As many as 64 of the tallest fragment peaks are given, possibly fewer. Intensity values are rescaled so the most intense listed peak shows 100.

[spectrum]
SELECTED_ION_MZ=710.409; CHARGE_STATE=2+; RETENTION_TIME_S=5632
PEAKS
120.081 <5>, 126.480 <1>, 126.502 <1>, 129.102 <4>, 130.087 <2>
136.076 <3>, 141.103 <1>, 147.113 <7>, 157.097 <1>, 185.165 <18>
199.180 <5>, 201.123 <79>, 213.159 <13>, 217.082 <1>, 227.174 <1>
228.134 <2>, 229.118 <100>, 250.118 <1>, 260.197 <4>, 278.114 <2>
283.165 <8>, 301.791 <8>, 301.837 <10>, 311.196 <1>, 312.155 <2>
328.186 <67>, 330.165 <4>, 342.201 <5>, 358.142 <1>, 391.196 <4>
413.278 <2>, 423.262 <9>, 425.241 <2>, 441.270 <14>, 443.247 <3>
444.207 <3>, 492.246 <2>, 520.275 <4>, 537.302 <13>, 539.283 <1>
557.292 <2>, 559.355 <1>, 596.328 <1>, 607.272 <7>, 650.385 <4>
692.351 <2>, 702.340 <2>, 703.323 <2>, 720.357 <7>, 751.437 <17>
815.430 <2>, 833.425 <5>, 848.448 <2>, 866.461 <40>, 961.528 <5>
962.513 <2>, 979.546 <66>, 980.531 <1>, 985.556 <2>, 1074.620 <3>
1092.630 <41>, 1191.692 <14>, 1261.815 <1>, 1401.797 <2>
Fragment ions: y1 = 147.113, y2 = 260.197, y3 = 423.262, y4 = 537.302, y5 = 650.385, y6 = 751.437, y7 = 866.461, y8 = 979.546, y9 = 1092.630, y10 = 1191.692, b2 = 229.118, b3 = 328.186, b4 = 441.270, y1-H2O = 129.102, y1-NH3 = 130.087, y4-NH3 = 520.275, y7-H2O = 848.448, y8-H2O = 961.528, y8-NH3 = 962.513, y9-H2O = 1074.620, b9-NH3 = 980.531, a2 = 201.123, a4 = 413.278, int IV-CO = 185.165, int IL-CO = 199.180, int IV = 213.159, int DT = 217.082, int IL = 227.174, int LN = 228.134, int NY-CO = 250.118, int NY = 278.114, int LDT-H2O = 312.155, int LDT = 330.165, int ILD = 342.201, int LNY = 391.196, int ILDT = 443.247, int DTLN = 444.207, int TLNY = 492.246, Imm-Y = 136.076
Assignment: DIVILDTLNYIK
Match confidence: 0.99
Could also be: none
Modifications: none
Formula: C66H110N14O20
Calculated monoisotopic mass: 1418.8021 Da
Explained intensity: 88%
Cleavages seen: 10 of 11
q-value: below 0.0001
Protein: KTI12 protein (SMACR_02247, A0A8S8ZEA6)
Position in protein: 95-106
Species: Sordaria macrospora
Precursor neutral mass: 1418.803 Da

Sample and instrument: The sample analysed here came from Sordaria macrospora. Sample conditions: strain: R19027 (wild type); genotype: wild type; genome: PRJNA391581; material: mycelium; time: 7 days; medium: BMM liquid medium; method: trypsin digestion, pH 8. The digesting enzyme was trypsin.